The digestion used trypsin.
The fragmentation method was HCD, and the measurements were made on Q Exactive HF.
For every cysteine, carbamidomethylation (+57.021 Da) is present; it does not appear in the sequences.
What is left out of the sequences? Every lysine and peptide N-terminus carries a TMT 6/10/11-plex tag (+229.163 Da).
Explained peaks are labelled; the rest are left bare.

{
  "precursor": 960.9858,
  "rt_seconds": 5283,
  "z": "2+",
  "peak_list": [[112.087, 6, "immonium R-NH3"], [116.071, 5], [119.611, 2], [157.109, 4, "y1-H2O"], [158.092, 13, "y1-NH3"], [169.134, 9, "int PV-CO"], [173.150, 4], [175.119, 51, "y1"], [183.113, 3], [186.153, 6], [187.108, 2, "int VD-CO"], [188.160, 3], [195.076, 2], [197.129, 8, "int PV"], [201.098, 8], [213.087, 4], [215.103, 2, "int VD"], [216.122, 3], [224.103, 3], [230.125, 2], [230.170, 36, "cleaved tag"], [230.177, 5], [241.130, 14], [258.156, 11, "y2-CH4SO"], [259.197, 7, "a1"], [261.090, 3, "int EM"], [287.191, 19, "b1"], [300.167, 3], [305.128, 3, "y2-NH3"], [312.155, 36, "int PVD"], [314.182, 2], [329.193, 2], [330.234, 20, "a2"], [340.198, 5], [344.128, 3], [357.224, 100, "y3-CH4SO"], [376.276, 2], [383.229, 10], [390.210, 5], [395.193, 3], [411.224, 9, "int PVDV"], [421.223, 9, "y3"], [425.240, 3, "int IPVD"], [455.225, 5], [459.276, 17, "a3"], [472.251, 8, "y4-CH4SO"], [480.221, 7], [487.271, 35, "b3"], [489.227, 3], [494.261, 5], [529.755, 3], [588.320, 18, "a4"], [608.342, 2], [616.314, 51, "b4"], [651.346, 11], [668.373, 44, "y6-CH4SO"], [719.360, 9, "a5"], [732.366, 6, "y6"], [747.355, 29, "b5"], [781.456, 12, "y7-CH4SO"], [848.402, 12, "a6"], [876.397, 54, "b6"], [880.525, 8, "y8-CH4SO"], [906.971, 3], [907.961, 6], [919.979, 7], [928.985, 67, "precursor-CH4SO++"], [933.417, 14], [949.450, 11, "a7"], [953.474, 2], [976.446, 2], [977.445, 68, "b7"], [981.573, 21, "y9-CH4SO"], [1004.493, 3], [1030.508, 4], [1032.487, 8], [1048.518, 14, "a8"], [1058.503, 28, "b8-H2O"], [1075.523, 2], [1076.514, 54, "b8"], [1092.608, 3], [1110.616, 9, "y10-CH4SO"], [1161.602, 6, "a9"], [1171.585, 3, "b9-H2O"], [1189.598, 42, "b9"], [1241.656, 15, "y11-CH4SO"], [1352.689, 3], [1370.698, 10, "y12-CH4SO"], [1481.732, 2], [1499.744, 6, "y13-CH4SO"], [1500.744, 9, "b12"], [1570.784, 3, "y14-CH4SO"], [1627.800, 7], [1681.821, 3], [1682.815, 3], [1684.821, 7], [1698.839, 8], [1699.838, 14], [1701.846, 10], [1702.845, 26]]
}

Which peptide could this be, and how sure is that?
GAEEMETVIPVDVM[Oxidation]R
Confidence in the match: 99%

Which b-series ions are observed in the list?
b1, b3, b4, b5, b6, b7, b8, b9 and b12.

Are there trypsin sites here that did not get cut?
Count: 0.